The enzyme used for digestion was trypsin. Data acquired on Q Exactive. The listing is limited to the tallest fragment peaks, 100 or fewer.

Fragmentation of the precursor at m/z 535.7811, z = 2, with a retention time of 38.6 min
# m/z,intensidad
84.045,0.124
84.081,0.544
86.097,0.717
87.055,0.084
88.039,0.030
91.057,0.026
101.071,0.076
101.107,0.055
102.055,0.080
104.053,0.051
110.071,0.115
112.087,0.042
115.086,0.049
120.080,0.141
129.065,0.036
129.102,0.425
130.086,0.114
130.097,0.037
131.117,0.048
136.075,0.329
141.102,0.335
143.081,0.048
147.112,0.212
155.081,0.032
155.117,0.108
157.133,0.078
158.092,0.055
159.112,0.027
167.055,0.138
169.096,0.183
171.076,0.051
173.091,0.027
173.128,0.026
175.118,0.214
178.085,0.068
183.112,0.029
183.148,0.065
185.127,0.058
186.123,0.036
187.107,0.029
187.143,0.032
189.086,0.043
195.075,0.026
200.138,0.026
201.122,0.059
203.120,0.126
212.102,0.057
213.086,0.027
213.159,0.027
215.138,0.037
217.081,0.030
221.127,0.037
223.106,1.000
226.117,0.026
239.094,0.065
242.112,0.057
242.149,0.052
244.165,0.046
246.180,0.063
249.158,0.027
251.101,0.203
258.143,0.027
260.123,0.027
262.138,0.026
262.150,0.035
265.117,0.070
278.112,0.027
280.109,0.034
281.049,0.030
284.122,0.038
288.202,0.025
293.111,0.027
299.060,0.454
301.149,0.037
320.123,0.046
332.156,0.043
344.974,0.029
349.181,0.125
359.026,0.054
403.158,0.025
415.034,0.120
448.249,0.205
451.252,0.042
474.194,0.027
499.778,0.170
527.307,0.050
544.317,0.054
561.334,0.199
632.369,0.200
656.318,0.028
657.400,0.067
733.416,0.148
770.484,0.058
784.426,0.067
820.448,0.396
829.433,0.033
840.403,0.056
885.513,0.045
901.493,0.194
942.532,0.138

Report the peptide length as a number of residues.
Residues: 10.

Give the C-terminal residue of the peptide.
R (arginine).

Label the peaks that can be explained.
y1 at 175.118; y2 at 262.150; y3 at 349.181; y4 at 448.249; y5 at 561.334; y6 at 632.369; y7 at 733.416; y8 at 820.448; b2 at 251.101; y1-17 at 158.092; y3-17 at 332.156; b3-18 at 320.123; a2 at 223.106; int STA-18 at 242.112; int STA at 260.123; imm(L/I) at 86.097; imm(R-17) at 112.087; imm(Y) at 136.075

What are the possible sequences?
{"SYSTALVSSR": "90%"}
Likely co-fragmented peptide: KGDIIQLQR (2+, m/z 535.82): b2 at 186.123; b3 at 301.149; y4 at 544.317; y5 at 657.400; y6 at 770.484; y7 at 885.513; y8 at 942.532